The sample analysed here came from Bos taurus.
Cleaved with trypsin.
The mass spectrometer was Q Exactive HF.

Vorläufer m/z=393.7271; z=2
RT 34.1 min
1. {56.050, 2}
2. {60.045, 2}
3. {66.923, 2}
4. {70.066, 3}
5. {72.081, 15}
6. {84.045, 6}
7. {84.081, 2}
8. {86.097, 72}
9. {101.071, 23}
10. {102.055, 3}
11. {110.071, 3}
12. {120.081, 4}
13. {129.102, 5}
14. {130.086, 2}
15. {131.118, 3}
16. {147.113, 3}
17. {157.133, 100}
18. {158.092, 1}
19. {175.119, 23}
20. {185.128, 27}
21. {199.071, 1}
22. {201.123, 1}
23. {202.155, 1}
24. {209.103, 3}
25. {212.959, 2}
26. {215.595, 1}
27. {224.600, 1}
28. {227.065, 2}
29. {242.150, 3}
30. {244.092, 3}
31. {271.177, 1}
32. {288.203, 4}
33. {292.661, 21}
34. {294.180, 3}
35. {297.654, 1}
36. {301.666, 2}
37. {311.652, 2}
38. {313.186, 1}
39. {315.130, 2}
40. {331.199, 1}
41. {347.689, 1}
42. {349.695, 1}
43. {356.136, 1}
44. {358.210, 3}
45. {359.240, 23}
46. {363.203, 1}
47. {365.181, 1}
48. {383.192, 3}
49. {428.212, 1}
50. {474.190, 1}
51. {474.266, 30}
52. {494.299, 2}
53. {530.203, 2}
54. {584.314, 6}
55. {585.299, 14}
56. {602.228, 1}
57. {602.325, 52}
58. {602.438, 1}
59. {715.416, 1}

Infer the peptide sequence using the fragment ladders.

The precursor at m/z 393.7271 with charge 2+ has a neutral mass of 785.440 Da.

y fragments, read from the C-terminus, starting with one water and one proton (19.018):
y1 175.119: +156.101 = R
y2 288.203: +113.084 = L/I
y3 359.240: +71.037 = A
y4 474.266: +115.026 = D
y5 602.325: +128.059 = Q
y6 715.416: +113.091 = L/I
What is left from the last y ion to MH+: 71.03 = A

Start at 1.007 (a proton) and follow the b series from the N-terminus:
b2 185.128: +184.121 = possibly A + L/I
b3 313.186: +128.058 = Q
b4 428.212: +115.026 = D
From the last b ion to the whole peptide (MH+, less water): 340.22 = a gap of unknown composition

Answer: the peptide is ALQDAIR, with calculated mass 785.440 Da. The steps do not tell L from I, so the letters chosen there are not shown by the ladders.

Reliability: confident
Fragment ions: 175.119 is y1, 288.203 is y2, 359.240 is y3, 474.266 is y4, 602.325 is y5, 301.666 is y5(2+), 715.416 is y6, 358.210 is y6(2+), 185.128 is b2, 313.186 is b3, 428.212 is b4, 158.092 is y1-17, 271.177 is y2-17, 584.314 is y5-18, 585.299 is y5-17, 292.661 is y5-18(2+), 349.695 is y6-17(2+), 157.133 is a2, 242.150 is internal LQ, 244.092 is internal QD, 315.130 is internal QDA, 84.045 is immonium Q-17, 86.097 is immonium L/I, 101.071 is immonium Q